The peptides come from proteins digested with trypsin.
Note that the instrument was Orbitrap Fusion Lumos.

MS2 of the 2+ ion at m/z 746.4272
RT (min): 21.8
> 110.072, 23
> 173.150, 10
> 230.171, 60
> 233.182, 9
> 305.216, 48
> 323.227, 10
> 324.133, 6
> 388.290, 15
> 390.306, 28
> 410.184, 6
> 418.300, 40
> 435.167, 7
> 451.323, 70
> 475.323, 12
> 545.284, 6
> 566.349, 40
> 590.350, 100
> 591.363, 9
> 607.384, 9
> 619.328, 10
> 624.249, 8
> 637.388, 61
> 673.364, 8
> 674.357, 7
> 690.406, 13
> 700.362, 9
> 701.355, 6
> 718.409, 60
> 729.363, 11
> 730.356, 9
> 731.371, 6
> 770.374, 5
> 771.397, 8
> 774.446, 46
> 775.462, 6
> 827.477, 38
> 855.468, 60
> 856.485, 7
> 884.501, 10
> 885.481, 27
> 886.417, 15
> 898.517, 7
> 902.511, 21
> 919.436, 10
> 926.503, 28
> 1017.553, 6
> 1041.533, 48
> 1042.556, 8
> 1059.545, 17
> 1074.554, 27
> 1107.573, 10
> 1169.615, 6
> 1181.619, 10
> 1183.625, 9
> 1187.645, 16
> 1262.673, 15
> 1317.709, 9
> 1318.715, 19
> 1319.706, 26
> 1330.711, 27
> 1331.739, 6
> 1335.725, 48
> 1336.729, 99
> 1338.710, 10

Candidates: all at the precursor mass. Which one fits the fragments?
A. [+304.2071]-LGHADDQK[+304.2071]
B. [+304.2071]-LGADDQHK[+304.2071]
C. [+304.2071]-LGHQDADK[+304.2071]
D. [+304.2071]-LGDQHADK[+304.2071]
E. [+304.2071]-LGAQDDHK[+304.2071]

Pick D, [+304.2071]-LGDQHADK[+304.2071]. Matched b and y ions: 5 for A, 5 for B, 9 for C, 13 for D and 5 for E.

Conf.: high
Peak assignments:
110.072: Imm-H
305.216: intact tag
324.133: HAD internal
390.306: a1+
418.300: b1+
451.323: y1+
475.323: b2+
566.349: y2+
590.350: b3+
637.388: y3+
718.409: b4+
774.446: y4+
827.477: a5+
855.468: b5+
884.501: y5-H2O+
885.481: y5-NH3+
898.517: a6+
902.511: y5+
926.503: b6+
1041.533: b7+
1074.554: y7+